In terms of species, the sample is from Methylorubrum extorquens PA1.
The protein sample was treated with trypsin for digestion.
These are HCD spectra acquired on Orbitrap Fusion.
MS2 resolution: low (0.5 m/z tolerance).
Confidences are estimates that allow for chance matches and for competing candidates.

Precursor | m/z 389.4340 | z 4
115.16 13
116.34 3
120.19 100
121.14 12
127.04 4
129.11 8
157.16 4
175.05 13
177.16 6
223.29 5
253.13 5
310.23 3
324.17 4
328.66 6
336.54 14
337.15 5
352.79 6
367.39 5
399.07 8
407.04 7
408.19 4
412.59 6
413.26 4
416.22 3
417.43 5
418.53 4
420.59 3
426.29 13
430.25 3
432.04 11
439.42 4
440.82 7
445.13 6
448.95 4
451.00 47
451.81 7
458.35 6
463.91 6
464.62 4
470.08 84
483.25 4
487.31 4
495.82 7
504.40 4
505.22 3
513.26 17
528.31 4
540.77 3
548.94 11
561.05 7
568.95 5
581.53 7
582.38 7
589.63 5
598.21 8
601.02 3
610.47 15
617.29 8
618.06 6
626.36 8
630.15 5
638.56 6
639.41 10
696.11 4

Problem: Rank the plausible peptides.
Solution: FGGGGGDRFGGGSRDR
Conf.: 99%
Lower-ranked matches: -

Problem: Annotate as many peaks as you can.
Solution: y1 (175.05); y9^3 (336.54); y13^3 (432.04); y14^3 (451.00); y15^3 (470.08); y8^2 or b9^2 (426.29); imm(F) (120.19)

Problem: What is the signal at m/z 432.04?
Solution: m/z 432.04 corresponds to y13^3, i.e. the last 13 residues (GGGDRFGGGSRDR), charge 3+.